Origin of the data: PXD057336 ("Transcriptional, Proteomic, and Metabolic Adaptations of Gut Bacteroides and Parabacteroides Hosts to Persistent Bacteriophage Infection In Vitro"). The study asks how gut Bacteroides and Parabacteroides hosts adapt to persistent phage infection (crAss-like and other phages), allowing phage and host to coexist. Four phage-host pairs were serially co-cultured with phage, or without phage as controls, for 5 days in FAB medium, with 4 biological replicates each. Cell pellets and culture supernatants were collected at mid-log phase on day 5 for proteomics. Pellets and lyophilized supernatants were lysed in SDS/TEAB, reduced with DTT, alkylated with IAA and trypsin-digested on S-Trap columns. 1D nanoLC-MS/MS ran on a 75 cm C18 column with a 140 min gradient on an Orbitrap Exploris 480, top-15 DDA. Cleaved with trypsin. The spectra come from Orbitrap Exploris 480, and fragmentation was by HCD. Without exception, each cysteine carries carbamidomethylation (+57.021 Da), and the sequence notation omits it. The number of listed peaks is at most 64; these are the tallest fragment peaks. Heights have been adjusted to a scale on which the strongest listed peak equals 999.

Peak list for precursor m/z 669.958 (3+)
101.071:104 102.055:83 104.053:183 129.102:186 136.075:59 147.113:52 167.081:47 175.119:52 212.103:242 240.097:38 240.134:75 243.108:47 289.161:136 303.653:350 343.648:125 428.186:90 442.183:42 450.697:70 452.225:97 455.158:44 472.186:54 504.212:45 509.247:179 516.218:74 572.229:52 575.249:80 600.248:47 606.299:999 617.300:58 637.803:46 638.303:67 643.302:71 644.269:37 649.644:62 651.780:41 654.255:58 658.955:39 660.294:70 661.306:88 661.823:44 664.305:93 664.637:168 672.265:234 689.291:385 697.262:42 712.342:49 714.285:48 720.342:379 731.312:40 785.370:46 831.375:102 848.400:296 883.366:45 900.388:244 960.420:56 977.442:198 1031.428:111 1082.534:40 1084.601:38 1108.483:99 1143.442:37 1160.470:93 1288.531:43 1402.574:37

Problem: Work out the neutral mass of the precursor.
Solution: (m/z − 1.00728) × 3 = 2006.852 Da.

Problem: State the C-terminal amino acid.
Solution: R, arginine.

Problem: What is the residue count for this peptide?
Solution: The peptide is 18 residues long.

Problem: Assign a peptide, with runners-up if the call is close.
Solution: KEMDANPNMEQNPGYGGR (prob. 99%)

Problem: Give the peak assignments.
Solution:
101.071	imm Q
102.055	imm E
104.053	imm M
136.075	imm Y
175.119	y1+
212.103	int NP
240.134	b2-H2O+
243.108	int QN
289.161	y3+
303.653	y6++
442.183	b8-NH3++
450.697	b8++
452.225	y4+
472.186	int PNME
504.212	b4+
509.247	y5+
516.218	b9++
572.229	b10-NH3++
575.249	b5+
600.248	int PNMEQ
606.299	y6+
651.780	y12-NH3++
660.294	y12++
672.265	b6-NH3+
689.291	b6+
714.285	int PNMEQN
720.342	y7+
831.375	y8-NH3+
848.400	y8+
883.366	b8-NH3+
900.388	b8+
960.420	y9-NH3+
977.442	y9+
1031.428	b9+
1108.483	y10+
1143.442	b10-NH3+
1160.470	b10+
1288.531	b11+
1402.574	b12+

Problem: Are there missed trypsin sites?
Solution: 1 left uncut: after K1.

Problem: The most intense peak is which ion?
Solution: m/z: 606.299 | Ion: y6+ | Description: the last 6 residues (PGYGGR), charge 1+

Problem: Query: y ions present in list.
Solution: y1, y3, y4, y5, y6, y7, y8, y9, y10 and y12.